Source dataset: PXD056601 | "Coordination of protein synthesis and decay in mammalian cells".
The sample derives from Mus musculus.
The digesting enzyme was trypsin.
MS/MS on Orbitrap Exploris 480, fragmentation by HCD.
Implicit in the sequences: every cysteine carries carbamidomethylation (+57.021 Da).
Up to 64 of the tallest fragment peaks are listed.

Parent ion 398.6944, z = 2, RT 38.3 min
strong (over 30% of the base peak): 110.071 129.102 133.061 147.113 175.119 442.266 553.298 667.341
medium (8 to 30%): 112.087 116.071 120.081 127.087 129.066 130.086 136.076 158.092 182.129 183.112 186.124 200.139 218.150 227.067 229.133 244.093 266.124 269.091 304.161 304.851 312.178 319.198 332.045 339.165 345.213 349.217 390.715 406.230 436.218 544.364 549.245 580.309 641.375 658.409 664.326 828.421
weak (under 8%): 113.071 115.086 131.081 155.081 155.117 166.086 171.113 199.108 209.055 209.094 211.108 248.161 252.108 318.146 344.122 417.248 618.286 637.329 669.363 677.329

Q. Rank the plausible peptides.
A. DQFSTAK
P(correct): 99%
Other candidates: none close

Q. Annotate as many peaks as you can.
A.
m/z 120.081: F immonium
m/z 129.102: y1-H2O
m/z 130.086: y1-NH3
m/z 147.113: y1
m/z 200.139: y2-H2O
m/z 218.150: y2
m/z 227.067: b2-NH3
m/z 244.093: b2
m/z 319.198: y3
m/z 406.230: y4
m/z 553.298: y5
m/z 664.326: y6-NH3

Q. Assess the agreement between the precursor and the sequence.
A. The m/z should be 398.6954 in theory, so the error is -2.6 ppm.